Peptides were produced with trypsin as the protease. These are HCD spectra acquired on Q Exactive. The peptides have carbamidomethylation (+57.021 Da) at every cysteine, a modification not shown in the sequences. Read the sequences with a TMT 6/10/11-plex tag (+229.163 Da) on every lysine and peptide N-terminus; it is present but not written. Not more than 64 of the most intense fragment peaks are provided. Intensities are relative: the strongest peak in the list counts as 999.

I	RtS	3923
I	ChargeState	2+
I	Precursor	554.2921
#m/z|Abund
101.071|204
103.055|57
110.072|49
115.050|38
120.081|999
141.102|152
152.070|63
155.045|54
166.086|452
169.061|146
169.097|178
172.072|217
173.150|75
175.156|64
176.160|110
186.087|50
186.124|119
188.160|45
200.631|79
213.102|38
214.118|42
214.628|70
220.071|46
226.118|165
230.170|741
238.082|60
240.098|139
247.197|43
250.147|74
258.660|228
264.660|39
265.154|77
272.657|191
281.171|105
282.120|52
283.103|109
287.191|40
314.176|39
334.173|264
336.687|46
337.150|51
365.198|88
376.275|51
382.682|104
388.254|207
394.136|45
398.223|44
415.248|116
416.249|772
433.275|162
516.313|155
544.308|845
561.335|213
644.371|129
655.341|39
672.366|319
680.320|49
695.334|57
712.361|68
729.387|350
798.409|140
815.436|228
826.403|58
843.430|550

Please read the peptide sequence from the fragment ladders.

The precursor sits at m/z 554.2921 with charge 2+, so the neutral mass is 1106.570 Da.

b series read N-terminus first; origin at a proton (1.007):
b1 416.249: +415.242 = W with the terminal +229.16
b2 544.308: +128.059 = Q
b3 672.366: +128.058 = Q
b4 729.387: +57.021 = G
b5 843.430: +114.043 = N
Step from the last b ion to MH+ less water: 246.14 = a gap (could be F + V, in either order)

Reading, N- to C-terminus: WQQGN[246.14 Da] (unresolved stretches are given as masses).

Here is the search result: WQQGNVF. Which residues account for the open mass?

246.14: VF, 246.137 by calculation
Peptide mass: 1106.571 Da (calculated).

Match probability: 0.99
Matched peaks: {"166.09": "y(1)", "265.15": "y(2)", "416.25": "b(1)", "544.31": "b(2)", "672.37": "b(3)", "729.39": "b(4)", "843.43": "b(5)", "655.34": "b(3)-17", "712.36": "b(4)-17", "826.40": "b(5)-17", "388.25": "a(1)", "516.31": "a(2)", "644.37": "a(3)", "815.44": "a(5)", "172.07": "internal-GN", "186.09": "internal-QG", "186.12": "internal-NV-28", "214.12": "internal-NV", "101.07": "imm Q", "120.08": "imm F", "230.17": "whole tag"}